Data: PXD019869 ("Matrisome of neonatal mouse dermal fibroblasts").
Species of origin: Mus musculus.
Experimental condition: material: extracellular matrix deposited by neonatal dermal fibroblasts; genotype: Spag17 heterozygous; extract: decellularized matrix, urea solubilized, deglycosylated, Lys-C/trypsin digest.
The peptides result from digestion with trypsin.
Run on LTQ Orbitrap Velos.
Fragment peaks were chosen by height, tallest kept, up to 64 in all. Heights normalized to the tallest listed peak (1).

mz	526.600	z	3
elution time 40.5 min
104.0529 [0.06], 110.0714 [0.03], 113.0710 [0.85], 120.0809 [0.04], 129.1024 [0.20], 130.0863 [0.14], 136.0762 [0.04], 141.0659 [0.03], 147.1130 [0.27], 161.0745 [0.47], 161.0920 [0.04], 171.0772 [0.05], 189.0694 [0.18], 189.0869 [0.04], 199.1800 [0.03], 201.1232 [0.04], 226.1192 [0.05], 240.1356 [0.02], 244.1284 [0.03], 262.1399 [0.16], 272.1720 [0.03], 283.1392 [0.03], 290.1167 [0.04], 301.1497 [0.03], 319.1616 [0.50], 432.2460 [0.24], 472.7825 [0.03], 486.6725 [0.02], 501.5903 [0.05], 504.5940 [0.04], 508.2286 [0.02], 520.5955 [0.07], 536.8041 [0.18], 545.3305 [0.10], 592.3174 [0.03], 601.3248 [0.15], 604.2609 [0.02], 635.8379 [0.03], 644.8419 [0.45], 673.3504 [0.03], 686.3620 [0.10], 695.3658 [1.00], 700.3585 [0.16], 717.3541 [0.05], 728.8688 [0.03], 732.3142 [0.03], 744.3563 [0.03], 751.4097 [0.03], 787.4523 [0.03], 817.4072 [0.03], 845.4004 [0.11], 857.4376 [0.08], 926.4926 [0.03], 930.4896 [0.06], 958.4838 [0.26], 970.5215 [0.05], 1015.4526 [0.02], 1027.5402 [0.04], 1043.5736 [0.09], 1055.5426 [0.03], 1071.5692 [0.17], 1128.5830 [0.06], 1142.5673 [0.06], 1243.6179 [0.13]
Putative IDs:
1. GMTSEERELLIGDK [very strong]
Chemical formula: C65H112N18O25S
Monoisotopic mass: 1576.7767 Da
Backbone bonds with an ion: 10 of 13
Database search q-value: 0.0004
Protein: Periostin (Postn, Q62009)
Residues: 545-558
Neutral mass: 1576.778 Da
Fragment annotation:
104.0529  Imm-M
129.1024  y1-H2O
130.0863  y1-NH3
147.1130  y1
161.0745  a2
161.0920  int. TS-CO
171.0772  int. TS-H2O
189.0694  b2
189.0869  int. TS
244.1284  y2-H2O
262.1399  y2
290.1167  b3
301.1497  y3-H2O
319.1616  y3
432.2460  y4
508.2286  b9-H2O++
520.5955  prec-H2O+++
536.8041  y9++
545.3305  y5
592.3174  y10-H2O++
601.3248  y10++
635.8379  y11-H2O++
644.8419  y11++
686.3620  y12-H2O++
695.3658  y12++
787.4523  y7
1015.4526  b9-H2O